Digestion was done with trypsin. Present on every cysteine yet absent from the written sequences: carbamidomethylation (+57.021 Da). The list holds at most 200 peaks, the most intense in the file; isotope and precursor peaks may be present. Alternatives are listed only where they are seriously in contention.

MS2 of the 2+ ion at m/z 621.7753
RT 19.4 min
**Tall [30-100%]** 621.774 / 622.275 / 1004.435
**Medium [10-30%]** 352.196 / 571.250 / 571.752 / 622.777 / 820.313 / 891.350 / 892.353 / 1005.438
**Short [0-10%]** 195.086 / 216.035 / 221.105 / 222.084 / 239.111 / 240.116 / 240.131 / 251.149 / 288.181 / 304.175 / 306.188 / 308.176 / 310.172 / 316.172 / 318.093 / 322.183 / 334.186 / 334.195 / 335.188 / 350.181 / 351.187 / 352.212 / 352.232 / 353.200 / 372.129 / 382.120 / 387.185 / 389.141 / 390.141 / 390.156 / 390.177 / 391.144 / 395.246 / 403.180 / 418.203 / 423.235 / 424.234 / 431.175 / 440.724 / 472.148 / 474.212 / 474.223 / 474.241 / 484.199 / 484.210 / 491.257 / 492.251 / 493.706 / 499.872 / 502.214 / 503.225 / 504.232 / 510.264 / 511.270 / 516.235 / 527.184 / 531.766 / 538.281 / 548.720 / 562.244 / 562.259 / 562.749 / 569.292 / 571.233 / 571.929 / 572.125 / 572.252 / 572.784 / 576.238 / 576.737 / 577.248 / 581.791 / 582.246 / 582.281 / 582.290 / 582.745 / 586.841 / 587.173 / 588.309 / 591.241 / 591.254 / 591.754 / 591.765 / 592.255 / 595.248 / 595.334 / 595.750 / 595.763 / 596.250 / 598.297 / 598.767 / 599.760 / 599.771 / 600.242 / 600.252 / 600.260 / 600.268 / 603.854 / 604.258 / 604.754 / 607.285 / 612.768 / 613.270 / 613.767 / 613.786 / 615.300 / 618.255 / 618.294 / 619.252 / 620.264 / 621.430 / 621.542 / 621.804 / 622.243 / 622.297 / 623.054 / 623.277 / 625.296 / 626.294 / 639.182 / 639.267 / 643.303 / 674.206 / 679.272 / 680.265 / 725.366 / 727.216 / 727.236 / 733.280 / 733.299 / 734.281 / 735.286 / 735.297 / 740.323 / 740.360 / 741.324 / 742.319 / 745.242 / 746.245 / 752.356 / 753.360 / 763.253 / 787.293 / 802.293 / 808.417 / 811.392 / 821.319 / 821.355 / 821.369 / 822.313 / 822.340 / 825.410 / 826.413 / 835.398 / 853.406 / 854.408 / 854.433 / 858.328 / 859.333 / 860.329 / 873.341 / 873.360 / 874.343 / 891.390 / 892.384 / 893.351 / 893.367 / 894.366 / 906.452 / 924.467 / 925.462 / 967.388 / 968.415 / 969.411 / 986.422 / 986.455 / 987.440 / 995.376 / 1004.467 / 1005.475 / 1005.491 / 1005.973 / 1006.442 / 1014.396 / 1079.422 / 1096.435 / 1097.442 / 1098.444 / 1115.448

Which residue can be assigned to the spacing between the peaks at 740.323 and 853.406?
They sit 113.083 apart, and that matches leucine or isoleucine (L/I) (residue mass 113.084).

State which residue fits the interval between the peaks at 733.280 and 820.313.
That is a gap of 87.033, so it matches serine (S) (residue mass 87.032).

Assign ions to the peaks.
* 221.105 = b2-H2O+
* 239.111 = b2+
* 240.116 = b2+ isotope
* 251.149 = internal-HL
* 318.093 = internal-SDD
* 334.186 = b3-H2O+
* 335.188 = b3-H2O+ isotope
* 352.196 = b3+
* 353.200 = b3+ isotope
* 372.129 = y2-H2O+
* 387.185 = internal-LASD
* 390.141 = y2+
* 391.144 = y2+ isotope
* 418.203 = b8-H2O++
* 423.235 = b4+
* 431.175 = internal-SDDL
* 472.148 = internal-DLY(+79.97)
* 492.251 = b5-H2O+
* 503.225 = y3+
* 504.232 = y3+ isotope
* 510.264 = b5+
* 511.270 = b5+ isotope
* 548.720 = b9++
* 562.244 = y9-H2O++
* 562.749 = y9-H2O++ isotope
* 571.250 = y9++
* 571.752 = y9++ isotope
* 572.252 = y9++ 2nd isotope
* 572.784 = precursor-H3PO4++
* 587.173 = internal-DDLY(+79.97)
* 600.242 = y4-H2O+
* 607.285 = b6-H2O+
* 612.768 = precursor-H2O++
* 613.270 = precursor-H2O++ isotope
* 613.767 = precursor-H2O++ 2nd isotope
* 618.255 = y4+
* 621.774 = precursor++
* 622.275 = precursor++ isotope
* 622.777 = precursor++ 2nd isotope
* 623.277 = precursor++ 3rd isotope
* 625.296 = b6+
* 626.294 = b6+ isotope
* 733.280 = y5+
* 734.281 = y5+ isotope
* 735.286 = y5+ 2nd isotope
* 740.323 = b7+
* 741.324 = b7+ isotope
* 802.293 = y6-H2O+
* 820.313 = y6+
* 821.319 = y6+ isotope
* 825.410 = a8+
* 826.413 = a8+ isotope
* 835.398 = b8-H2O+
* 853.406 = b8+
* 854.408 = b8+ isotope
* 873.341 = y7-H2O+
* 874.343 = y7-H2O+ isotope
* 891.350 = y7+
* 892.353 = y7+ isotope
* 893.351 = y7+ 2nd isotope
* 986.422 = y8-H2O+
* 1004.435 = y8+
* 1005.438 = y8+ isotope
* 1096.435 = b9+
* 1097.442 = b9+ isotope
* 1098.444 = b9+ 2nd isotope

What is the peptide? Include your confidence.
THLASDDLY(+79.97)K
Match probability: 0.99

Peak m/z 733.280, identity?
It is y5+ at m/z 733.280: the last 5 residues (DDLYK), charge 1+.